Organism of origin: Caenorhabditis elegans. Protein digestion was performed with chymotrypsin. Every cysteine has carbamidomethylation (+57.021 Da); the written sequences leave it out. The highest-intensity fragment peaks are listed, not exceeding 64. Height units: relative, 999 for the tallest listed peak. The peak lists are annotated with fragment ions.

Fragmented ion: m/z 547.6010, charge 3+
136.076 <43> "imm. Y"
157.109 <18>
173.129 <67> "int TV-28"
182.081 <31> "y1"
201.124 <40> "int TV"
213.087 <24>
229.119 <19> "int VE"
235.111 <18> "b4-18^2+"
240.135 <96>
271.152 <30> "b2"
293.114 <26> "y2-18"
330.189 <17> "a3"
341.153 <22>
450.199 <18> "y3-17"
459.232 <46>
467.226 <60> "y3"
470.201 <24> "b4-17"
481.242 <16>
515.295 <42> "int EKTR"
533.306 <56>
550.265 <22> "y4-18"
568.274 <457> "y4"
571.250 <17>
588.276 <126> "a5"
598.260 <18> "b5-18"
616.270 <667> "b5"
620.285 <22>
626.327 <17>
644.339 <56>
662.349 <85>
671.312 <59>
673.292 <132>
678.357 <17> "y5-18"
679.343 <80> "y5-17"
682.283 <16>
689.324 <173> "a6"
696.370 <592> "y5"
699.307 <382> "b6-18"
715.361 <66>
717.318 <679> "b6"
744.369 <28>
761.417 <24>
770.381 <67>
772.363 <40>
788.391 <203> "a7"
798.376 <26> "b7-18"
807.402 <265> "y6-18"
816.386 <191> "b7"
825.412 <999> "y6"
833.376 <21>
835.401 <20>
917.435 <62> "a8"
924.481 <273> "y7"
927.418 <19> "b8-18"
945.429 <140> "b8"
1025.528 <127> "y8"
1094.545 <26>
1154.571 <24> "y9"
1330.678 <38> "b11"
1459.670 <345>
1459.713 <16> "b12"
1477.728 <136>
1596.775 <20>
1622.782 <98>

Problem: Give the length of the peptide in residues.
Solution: The peptide has 13 residues.

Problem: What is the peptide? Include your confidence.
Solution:
1. RNSEETVEKTREY	99%

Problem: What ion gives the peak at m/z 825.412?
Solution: m/z 825.412 is due to y6, that is, the last 6 residues (EKTREY), charge 1+.

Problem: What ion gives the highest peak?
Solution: Identity of m/z 825.412: y6 - the last 6 residues (EKTREY), charge 1+.